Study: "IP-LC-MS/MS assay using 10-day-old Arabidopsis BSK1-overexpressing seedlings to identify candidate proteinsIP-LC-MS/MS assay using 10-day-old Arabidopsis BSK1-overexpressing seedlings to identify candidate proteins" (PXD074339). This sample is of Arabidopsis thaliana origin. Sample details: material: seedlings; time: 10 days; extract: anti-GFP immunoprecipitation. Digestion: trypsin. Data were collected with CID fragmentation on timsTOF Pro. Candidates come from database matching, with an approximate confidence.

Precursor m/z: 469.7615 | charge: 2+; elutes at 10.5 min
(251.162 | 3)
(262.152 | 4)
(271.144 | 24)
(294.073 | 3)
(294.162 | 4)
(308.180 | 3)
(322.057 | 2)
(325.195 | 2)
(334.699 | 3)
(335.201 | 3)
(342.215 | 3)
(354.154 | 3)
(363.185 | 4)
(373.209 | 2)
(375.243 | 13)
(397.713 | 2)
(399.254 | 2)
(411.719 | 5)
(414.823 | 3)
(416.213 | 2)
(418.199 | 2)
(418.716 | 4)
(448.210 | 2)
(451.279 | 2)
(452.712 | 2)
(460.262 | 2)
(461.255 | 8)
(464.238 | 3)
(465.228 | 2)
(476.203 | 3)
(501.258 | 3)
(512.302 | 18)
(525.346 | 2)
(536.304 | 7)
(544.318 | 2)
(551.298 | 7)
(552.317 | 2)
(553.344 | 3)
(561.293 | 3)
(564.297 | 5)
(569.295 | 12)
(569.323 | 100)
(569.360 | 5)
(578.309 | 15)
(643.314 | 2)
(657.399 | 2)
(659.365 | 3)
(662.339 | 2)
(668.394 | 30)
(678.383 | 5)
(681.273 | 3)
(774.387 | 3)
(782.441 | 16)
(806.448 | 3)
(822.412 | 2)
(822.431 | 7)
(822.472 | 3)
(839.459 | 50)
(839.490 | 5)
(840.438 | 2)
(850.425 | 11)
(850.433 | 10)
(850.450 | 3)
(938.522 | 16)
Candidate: VGNVGHISR, 99%
Modifications: none; Molecular formula: C39H67N15O12; Theoretical neutral mass: 937.5094 Da; Error: -1.0 ppm; Bonds covered: 7 of 8; Order not fixed by the main ion series: S8-R9
Fragment ions: 262.15 y2+, 375.24 y3+, 512.30 y4+, 569.32 y5+, 668.39 y6+, 334.70 y6++, 782.44 y7+, 839.46 y8+, 271.14 b3+, 564.30 b6+, 822.43 y8-NH3+, 411.72 y8-NH3++, 659.37 b7-H2O+, 536.30 a6+, 461.26 precursor-NH3++, 294.16 int(VGH)